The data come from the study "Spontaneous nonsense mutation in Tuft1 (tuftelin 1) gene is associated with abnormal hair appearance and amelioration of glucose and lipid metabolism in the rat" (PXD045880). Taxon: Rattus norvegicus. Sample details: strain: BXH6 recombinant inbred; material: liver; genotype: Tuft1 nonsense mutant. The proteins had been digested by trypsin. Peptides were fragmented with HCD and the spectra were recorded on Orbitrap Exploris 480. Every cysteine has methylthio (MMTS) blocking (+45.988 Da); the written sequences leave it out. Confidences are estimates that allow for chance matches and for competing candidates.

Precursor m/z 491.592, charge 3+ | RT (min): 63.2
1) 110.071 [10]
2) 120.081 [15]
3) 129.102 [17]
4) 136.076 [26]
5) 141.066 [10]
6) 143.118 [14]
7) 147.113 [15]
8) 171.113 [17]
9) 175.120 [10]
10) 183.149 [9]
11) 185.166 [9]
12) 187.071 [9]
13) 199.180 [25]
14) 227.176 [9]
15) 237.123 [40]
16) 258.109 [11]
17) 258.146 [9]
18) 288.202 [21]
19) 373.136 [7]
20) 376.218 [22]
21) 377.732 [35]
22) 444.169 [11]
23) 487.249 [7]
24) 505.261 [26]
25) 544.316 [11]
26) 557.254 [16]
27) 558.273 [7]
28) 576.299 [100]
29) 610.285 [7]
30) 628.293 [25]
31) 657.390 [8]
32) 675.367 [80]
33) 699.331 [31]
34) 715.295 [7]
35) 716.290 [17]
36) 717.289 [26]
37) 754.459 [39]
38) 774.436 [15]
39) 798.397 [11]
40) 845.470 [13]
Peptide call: ADADLAAATGLEQVK
Certainty: 99%
Theoretical neutral mass: 1471.7518 Da
Matched intensity: 21%
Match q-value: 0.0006
Assigned peaks: y1 (147.113) | y7 (774.436) | y8 (845.470) | b2 (187.071) | b3 (258.109) | b4 (373.136) | b6 (557.254) | b7 (628.293) | b8 (699.331) | y1-18 (129.102) | b7-18 (610.285)